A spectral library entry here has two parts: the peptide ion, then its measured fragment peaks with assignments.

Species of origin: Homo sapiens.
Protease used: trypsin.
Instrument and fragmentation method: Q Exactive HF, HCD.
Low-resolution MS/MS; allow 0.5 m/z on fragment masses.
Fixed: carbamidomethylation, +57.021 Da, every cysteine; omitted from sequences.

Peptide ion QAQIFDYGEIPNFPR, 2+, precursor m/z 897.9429
129.18 [22]; 136.18 [29] [imm(Y)]; 154.18 [11]; 155.07 [16]; 157.14 [9] [y1-H2O]; 169.11 [8]; 172.15 [9] [a2]; 175.19 [18] [y1]; 181.20 [7]; 182.05 [20] [b2-H2O]
183.18 [16]; 186.17 [9]; 187.12 [7]; 197.21 [13]; 199.21 [11]; 200.16 [38] [b2]; 212.20 [21]; 214.19 [16]; 217.22 [7]; 226.21 [9]
227.16 [8]; 233.19 [8]; 255.13 [28] [y2-NH3]; 263.05 [9]; 272.15 [28] [y2]; 276.12 [10]; 283.10 [12]; 286.24 [7]; 293.23 [7]; 300.13 [7] [a3]
310.16 [32] [b3-H2O]; 311.14 [88] [b3-NH3]; 312.09 [8]; 328.16 [58] [b3]; 350.16 [9]; 359.15 [22]; 379.22 [9]; 395.29 [10]; 396.26 [13]; 397.29 [8]
402.26 [10] [y3-NH3]; 413.21 [8] [a4]; 419.32 [10] [y3]; 423.22 [8] [b4-H2O]; 424.14 [19] [b4-NH3]; 437.16 [10]; 441.22 [10] [b4]; 516.23 [7] [y4-NH3]; 533.36 [8] [y4]; 613.32 [29] [y5-NH3]
630.32 [100] [y5]; 631.30 [10] [y5 isotope]; 685.33 [11] [b6-H2O]; 743.39 [47] [y6]; 817.36 [7]; 872.50 [10] [y7]; 929.48 [59] [y8]; 1092.54 [92] [y9]; 1093.42 [13] [y9 isotope]; 1207.56 [59] [y10]
1208.57 [8] [y10 isotope]; 1354.60 [89] [y11]; 1355.71 [12] [y11 isotope]; 1467.69 [20] [y12]
Confidence: almost certain, 99%

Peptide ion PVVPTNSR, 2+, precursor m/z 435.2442
120.20 [1]; 129.16 [1]; 136.12 [2]; 157.14 [2]; 158.16 [2] [y1-NH3]; 169.18 [78] [a2]; 170.14 [4]; 171.15 [3]; 175.16 [12] [y1]; 183.22 [1]
197.17 [72] [b2]; 198.12 [5]; 199.18 [3]; 202.12 [2]; 216.22 [1]; 233.17 [2]; 244.19 [2]; 245.16 [2] [y2-NH3]; 262.16 [3] [y2]; 267.11 [1]
287.78 [11] [y5(2+)]; 295.14 [3]; 296.23 [5] [b3]; 305.19 [1]; 313.18 [4]; 341.11 [1]; 342.18 [2]; 355.17 [1]; 359.16 [5] [y3-NH3]; 376.18 [3] [y3]
382.24 [1]; 399.23 [1]; 400.18 [4]; 408.25 [2]; 409.14 [1]; 417.25 [3]; 418.19 [2]; 422.30 [1]; 442.18 [1]; 443.21 [1]
460.23 [3] [y4-NH3]; 477.27 [7] [y4]; 488.31 [2]; 512.28 [2]; 513.29 [2]; 514.25 [3]; 530.25 [4]; 538.26 [1]; 539.26 [1]; 540.23 [2]
556.28 [8] [y5-H2O]; 557.26 [14] [y5-NH3]; 558.29 [2] [y5-NH3 isotope]; 574.28 [100] [y5]; 575.29 [16] [y5 isotope]; 611.36 [1]; 629.38 [2]; 655.28 [2] [y6-H2O]; 656.30 [5] [y6-NH3]; 673.33 [42] [y6]
674.45 [8] [y6 isotope]; 772.41 [17] [y7]; 773.44 [4] [y7 isotope]; 843.44 [1]
Confidence: almost certain, 99%